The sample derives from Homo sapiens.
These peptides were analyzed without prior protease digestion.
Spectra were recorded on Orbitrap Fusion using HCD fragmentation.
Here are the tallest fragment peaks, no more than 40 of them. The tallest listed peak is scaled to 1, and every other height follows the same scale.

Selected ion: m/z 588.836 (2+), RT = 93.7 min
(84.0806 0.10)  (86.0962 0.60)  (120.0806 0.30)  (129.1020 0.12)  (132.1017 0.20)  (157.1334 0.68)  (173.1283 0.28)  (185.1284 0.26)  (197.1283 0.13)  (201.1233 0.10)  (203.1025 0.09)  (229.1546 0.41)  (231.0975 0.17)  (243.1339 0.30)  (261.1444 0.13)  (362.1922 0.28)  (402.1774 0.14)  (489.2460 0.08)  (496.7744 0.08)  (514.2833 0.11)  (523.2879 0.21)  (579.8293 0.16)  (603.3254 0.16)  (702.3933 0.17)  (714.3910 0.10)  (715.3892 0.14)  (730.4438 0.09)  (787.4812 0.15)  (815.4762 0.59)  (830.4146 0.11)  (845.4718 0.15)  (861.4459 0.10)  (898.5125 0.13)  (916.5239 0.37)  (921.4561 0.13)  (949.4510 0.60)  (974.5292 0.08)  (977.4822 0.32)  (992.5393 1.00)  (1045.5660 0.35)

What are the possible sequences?
AIFDRVLTEL
Estimated probability: 0.99

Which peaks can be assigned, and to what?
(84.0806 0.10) [unassigned]  (86.0962 0.60) [imm. L/I]  (120.0806 0.30) [imm. F]  (129.1020 0.12) [unassigned]  (132.1017 0.20) [y1]  (157.1334 0.68) [a2]  (173.1283 0.28) [unassigned]  (185.1284 0.26) [b2]  (197.1283 0.13) [unassigned]  (201.1233 0.10) [unassigned]  (203.1025 0.09) [int. TE-CO]  (229.1546 0.41) [unassigned]  (231.0975 0.17) [int. TE]  (243.1339 0.30) [y2-H2O]  (261.1444 0.13) [y2]  (362.1922 0.28) [y3]  (402.1774 0.14) [unassigned]  (489.2460 0.08) [unassigned]  (496.7744 0.08) [y8++]  (514.2833 0.11) [b9-H2O++]  (523.2879 0.21) [b9++]  (579.8293 0.16) [precursor-H2O++]  (603.3254 0.16) [b5]  (702.3933 0.17) [b6]  (714.3910 0.10) [unassigned]  (715.3892 0.14) [unassigned]  (730.4438 0.09) [y6]  (787.4812 0.15) [a7]  (815.4762 0.59) [b7]  (830.4146 0.11) [unassigned]  (845.4718 0.15) [y7]  (861.4459 0.10) [unassigned]  (898.5125 0.13) [b8-H2O]  (916.5239 0.37) [b8]  (921.4561 0.13) [unassigned]  (949.4510 0.60) [unassigned]  (974.5292 0.08) [y8-H2O]  (977.4822 0.32) [unassigned]  (992.5393 1.00) [y8]  (1045.5660 0.35) [b9]
Looks chimeric with: SLFDSRGWPL, charge 2, m/z 589.30; its peaks: b2 201.1233, y2 229.1546, y6 715.3892, y7 830.4146, b8 949.4510, y8 977.4822